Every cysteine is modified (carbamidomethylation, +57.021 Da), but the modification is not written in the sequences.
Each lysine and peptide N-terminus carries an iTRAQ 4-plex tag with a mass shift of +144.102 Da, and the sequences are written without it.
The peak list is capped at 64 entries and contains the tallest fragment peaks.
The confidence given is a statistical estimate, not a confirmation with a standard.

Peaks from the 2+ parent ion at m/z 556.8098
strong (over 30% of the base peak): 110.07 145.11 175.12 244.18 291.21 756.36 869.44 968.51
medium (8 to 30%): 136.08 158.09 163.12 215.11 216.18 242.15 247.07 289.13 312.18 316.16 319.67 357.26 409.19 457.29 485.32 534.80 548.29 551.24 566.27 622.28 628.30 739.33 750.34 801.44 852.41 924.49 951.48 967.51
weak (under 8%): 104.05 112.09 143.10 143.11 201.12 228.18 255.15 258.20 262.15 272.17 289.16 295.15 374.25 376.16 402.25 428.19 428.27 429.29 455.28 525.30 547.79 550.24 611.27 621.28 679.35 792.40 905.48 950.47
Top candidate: VIQAMNHR
Assignment confidence: 99%
Modifications: only the fixed ones; Chemical formula: C44[13C]3H81N16[15N]O12S; Bonds covered: 5 of 7; From protein: DnaJ heat shock protein family (Hsp40) member C13 (Dnajc13, D4AFX7); Organism: Mus musculus; Neutral mass: 1111.605 Da; Order taken from the database: A4-N6
Interpreted peaks: 104.05 -> immonium M | 110.07 -> immonium H | 112.09 -> immonium R-NH3 | 145.11 -> whole tag | 158.09 -> y(1)-NH3 | 175.12 -> y(1) | 216.18 -> a(1) | 242.15 -> int(IQ) | 244.18 -> b(1) | 295.15 -> y(2)-NH3 | 312.18 -> y(2) | 357.26 -> b(2) | 409.19 -> y(3)-NH3 | 485.32 -> b(3) | 548.29 -> precursor-NH3^2+ | 611.27 -> y(5)-NH3 | 628.30 -> y(5) | 739.33 -> y(6)-NH3 | 756.36 -> y(6) | 801.44 -> b(6) | 852.41 -> y(7)-NH3 | 869.44 -> y(7)

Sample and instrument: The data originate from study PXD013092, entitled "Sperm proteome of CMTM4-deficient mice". The sample originates from Mus musculus. Recorded for this sample: material: sperm; itraq mix: Cmtm4 knockout and wild type. Enzyme used for proteolysis: trypsin. Measurements were performed with Q Exactive as the instrument.